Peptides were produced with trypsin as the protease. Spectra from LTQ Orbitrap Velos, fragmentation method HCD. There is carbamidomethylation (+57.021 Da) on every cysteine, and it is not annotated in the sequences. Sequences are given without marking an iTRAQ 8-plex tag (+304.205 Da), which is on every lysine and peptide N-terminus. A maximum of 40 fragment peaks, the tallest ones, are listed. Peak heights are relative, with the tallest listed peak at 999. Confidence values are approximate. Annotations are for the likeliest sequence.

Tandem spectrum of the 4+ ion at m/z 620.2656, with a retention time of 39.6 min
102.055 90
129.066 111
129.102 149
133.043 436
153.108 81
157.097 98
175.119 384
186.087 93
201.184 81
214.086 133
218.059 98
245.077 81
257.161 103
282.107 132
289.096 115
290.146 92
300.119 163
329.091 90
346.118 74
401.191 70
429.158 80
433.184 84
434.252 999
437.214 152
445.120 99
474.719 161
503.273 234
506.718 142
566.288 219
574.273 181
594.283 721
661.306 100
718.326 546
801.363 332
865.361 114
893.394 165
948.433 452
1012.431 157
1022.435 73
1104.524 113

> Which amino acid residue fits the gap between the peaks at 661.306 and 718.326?
Subtraction gives 57.020, which matches the residue mass of glycine (G) (57.021).

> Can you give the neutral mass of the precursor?
The calculation (m/z − 1.00728) × 4 returns 2477.033 Da.

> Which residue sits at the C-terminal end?
Arginine (R)

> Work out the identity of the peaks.
imm E = 102.055, int GA = 129.066, int GV-CO = 129.102, imm C(cam) = 133.043, int GV = 157.097, y1+ = 175.119, int GAG = 186.087, int CG = 218.059, int DE = 245.077, int PSD-H2O = 282.107, int CGA = 289.096, y2+ = 290.146, int PSD = 300.119, int CGAG = 346.118, y7-CH4SO++ = 401.191, int PSDE = 429.158, y7++ = 433.184, b1+ = 434.252, y3+ = 437.214, y8-CH4SO++ = 474.719, y8++ = 506.718, a2+ = 566.288, y4+ = 574.273, b2+ = 594.283, y5+ = 661.306, y6+ = 718.326, y7-CH4SO+ = 801.363, y7+ = 865.361, b5+ = 893.394, y8-CH4SO+ = 948.433, y8+ = 1012.431, b6+ = 1022.435, y10-CH4SO+ = 1104.524

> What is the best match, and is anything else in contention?
- ECPSDECGAGVFM(ox)GSHFDR (almost certain)

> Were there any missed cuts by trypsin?
There are none.